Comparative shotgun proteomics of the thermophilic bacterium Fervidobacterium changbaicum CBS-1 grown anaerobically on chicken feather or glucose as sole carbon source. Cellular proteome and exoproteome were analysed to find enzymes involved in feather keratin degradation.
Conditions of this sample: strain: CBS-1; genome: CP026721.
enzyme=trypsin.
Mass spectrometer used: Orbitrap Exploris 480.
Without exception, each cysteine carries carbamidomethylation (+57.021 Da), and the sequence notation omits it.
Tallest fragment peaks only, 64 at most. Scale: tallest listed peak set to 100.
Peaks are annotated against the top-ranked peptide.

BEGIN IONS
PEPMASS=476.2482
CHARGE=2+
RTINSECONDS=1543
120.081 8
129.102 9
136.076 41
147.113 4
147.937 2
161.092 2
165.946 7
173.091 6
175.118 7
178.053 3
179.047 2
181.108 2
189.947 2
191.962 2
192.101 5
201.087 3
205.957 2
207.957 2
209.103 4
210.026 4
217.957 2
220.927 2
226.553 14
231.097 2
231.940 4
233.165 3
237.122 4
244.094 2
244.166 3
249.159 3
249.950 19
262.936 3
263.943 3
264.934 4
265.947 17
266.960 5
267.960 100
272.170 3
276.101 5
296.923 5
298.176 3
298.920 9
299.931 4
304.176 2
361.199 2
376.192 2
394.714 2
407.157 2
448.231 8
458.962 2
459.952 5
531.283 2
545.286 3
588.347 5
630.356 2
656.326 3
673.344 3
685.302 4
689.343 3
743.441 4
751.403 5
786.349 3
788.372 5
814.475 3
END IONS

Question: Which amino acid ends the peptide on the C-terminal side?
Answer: Arginine, R.

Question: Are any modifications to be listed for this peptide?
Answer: The answer is no.

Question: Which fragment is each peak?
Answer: 175.118: y1 +R, 376.192: y3 +SN, 588.347: y5 +IV, 751.403: y6 +Y, 201.087: b2 +AE, 173.091: a2, 136.076: Imm-Y

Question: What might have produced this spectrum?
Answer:
  AEYIVSNR (90%)

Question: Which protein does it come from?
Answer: 8-oxoguanine DNA glycosylase/AP lyase (ogg, A0ABX5QQJ2), residues 93 to 100.

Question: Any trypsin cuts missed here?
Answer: It has none.

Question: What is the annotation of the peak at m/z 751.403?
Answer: The ion observed at m/z 751.403 is y6. It represents the last 6 residues (YIVSNR), charge 1+.

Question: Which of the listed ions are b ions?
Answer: b2.